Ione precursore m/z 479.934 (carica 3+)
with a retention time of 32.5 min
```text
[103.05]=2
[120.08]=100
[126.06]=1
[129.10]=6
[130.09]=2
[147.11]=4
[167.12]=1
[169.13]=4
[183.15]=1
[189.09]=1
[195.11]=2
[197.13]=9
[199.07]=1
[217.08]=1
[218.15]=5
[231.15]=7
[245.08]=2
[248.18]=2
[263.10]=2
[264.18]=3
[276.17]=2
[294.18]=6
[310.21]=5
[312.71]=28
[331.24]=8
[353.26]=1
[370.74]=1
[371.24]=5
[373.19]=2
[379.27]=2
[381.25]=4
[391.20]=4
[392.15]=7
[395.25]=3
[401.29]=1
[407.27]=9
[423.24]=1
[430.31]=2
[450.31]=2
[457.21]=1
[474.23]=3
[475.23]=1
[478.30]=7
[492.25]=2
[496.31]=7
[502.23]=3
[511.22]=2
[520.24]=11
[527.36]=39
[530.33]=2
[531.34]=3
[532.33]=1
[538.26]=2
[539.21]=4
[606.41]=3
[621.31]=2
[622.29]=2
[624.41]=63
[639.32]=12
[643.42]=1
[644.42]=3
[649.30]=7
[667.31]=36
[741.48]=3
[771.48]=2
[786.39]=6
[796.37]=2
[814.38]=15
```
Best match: KFDEFFPPVIAK (very high, 99%)
PTMs: none | Molecular formula: C72H104N14O17 | Explained intensity: 87% | Bonds covered: 10 of 11 | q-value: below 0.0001 | Observed mass: 1436.780 Da
Peak annotations: 120.08 = immonium F; 129.10 = y1-H2O; 130.09 = y1-NH3; 147.11 = y1; 167.12 = internal PP-CO; 169.13 = internal PV-CO; 195.11 = internal PP; 197.13 = internal PV; 217.08 = internal DE-CO; 218.15 = y2; 245.08 = internal DE; 248.18 = a2; 263.10 = internal FD; 264.18 = y5++; 276.17 = b2; 294.18 = internal PPV; 310.21 = internal PVI; 312.71 = y6++; 331.24 = y3; 373.19 = b3-H2O; 381.25 = internal PVIA; 391.20 = b3; 392.15 = internal FDE; 407.27 = internal PPVI; 430.31 = y4; 478.30 = internal PPVIA; 492.25 = a4; 502.23 = b4-H2O; 520.24 = b4; 527.36 = y5; 539.21 = internal FDEF; 624.41 = y6; 639.32 = a5; 649.30 = b5-H2O; 667.31 = b5; 771.48 = y7; 786.39 = a6; 796.37 = b6-H2O; 814.38 = b6

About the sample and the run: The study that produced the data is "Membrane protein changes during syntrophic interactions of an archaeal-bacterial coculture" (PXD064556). Species listed for the study: Nitratidesulfovibrio vulgaris str. Hildenborough and Methanococcus maripaludis S2. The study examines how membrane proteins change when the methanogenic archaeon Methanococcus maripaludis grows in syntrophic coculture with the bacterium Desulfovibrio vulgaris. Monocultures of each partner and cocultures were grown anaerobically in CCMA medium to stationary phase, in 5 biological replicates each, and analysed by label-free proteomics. The proteins underwent trypsin digestion. Tandem mass spectra were obtained on Orbitrap Exploris 480 by means of HCD fragmentation.